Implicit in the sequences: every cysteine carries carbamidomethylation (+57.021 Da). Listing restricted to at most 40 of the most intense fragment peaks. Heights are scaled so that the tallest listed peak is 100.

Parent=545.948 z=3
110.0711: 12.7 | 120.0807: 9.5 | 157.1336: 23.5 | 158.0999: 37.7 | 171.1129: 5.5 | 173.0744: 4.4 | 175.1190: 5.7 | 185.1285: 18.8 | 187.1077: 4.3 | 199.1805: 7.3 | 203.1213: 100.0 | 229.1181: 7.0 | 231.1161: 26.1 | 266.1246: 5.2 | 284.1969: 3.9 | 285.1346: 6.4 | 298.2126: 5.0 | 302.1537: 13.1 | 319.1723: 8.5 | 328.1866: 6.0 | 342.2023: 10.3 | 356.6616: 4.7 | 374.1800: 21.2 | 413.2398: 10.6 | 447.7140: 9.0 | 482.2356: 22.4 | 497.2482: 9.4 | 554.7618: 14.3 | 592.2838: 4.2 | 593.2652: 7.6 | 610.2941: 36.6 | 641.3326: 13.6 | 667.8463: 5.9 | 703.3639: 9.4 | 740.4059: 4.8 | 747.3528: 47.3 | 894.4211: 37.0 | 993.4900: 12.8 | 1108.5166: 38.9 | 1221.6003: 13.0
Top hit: MVALIDVFHQYSGR
ID confidence: confident
Modified residues: none
Elemental formula: C74H114N20O20S
From protein: Protein S100-B (S100B, P04271)
Observed mass: 1634.822 Da
Order taken from the database: M1-V2, S12-G13
Peak assignments: imm H at 110.07 | imm F at 120.08 | internal AL-CO at 157.13 | internal VA at 171.11 | y1 at 175.12 | internal AL at 185.13 | a2 at 203.12 | internal ID at 229.12 | b2 at 231.12 | internal HQ at 266.12 | internal VAL at 284.20 | internal FH at 285.13 | internal ALI at 298.21 | b3 at 302.15 | y3 at 319.17 | internal IDV at 328.19 | internal LID at 342.20 | y6++ at 374.18 | internal ALID at 413.24 | y7++ at 447.71 | y4 at 482.24 | y8++ at 497.25 | y9++ at 554.76 | y5-H2O at 592.28 | y5-NH3 at 593.27 | y5 at 610.29 | y11++ at 667.85 | y12++ at 703.36 | y6 at 747.35 | y7 at 894.42 | y8 at 993.49 | y9 at 1108.52 | y10 at 1221.60

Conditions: Sample from Homo sapiens. Recorded for this sample: clinical group: histologically normal; time: adult; material: spinal cord; extract: SDS-PAGE gel protein fractionation; method: gel fractionation, LTQ Orbitrap Elite; fraction: 22. The peptide ions were fragmented by HCD.